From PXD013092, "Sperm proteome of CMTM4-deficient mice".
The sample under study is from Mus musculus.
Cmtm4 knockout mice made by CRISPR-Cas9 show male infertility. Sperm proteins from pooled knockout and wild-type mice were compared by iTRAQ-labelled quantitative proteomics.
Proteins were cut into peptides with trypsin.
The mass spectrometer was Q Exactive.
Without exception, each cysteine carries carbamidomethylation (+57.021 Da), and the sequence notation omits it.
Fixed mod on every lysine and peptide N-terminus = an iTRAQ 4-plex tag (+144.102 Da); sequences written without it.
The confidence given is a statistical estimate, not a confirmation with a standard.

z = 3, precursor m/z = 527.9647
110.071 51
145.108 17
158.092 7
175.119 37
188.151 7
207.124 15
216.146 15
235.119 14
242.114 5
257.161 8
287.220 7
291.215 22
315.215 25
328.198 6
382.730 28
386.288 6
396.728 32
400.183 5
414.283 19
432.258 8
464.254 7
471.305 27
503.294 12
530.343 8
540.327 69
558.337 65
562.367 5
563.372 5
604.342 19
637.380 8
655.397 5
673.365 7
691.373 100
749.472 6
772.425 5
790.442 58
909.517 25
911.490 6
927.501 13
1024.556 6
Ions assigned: y(1) 175.12, y(4) 432.26, y(5) 503.29, y(6) 604.34, y(7) 691.37, y(8) 790.44, y(9) 927.50, y(9)++ 464.25, y(10) 1024.56, b(1) 216.15, b(2) 315.22, b(3) 414.28, b(4) 471.31, b(5) 558.34, b(7)++ 396.73, y(1)-NH3 158.09, y(2)-NH3 257.16, y(3)-NH3 328.20, y(7)-H2O 673.37, y(8)-H2O 772.43, b(5)-H2O 540.33, b(6)-H2O 637.38, a(1) 188.15, a(2) 287.22, a(3) 386.29, a(5) 530.34, int PH-CO 207.12, int PH 235.12, int GSP 242.11, immonium H 110.07, intact tag 145.11
Sequence: AVVGSPHVSTASAVR
How sure: 0.99
Modifications: only the fixed ones
Precursor error: -2.1 ppm
Share of listed intensity explained: 86%
Cleavages seen: 12 of 14
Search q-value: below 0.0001
Protein match: Probable D-lactate dehydrogenase, mitochondrial (Ldhd, Q7TNG8)
Protein positions: 37-51
Species: Mus musculus
Order taken from the database: S12-V14